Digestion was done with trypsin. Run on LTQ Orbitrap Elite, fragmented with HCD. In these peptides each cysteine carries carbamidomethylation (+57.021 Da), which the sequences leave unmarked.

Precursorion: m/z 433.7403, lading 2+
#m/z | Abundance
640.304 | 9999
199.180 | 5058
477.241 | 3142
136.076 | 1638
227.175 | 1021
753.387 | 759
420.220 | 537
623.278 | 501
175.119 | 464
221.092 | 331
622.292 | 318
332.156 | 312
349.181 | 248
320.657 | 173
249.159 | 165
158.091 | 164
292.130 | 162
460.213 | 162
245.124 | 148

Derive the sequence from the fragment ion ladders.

The precursor, m/z 433.7403 with charge state 2+, has neutral mass 865.466 Da.

y ions read from the C-terminal end; the starting point is water plus a proton (19.018):
y1 175.119: +156.101 = R
y3 349.181: +174.062 = possibly S + S
y4 420.220: +71.039 = A
y5 477.241: +57.021 = G
y6 640.304: +163.063 = Y
y7 753.387: +113.083 = L/I
The whole peptide (MH+) lies 113.09 above the last y ion, matching L/I

Combined: LLYGA[174.062]R. These steps give only the mass of each gap. L is written for L/I.

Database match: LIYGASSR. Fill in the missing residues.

SS weighs 174.064, for the gap of 174.062.
Peptide mass: 865.466 Da (calculated).

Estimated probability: 0.99
Assigned peaks:
640.304 → y6
199.180 → a2
477.241 → y5
136.076 → imm Y
227.175 → b2
753.387 → y7
420.220 → y4
623.278 → y6-NH3
175.119 → y1
221.092 → int YG
622.292 → y6-H2O
332.156 → y3-NH3
349.181 → y3
320.657 → y6++
158.091 → y1-NH3
292.130 → int YGA
460.213 → y5-NH3
245.124 → y2-NH3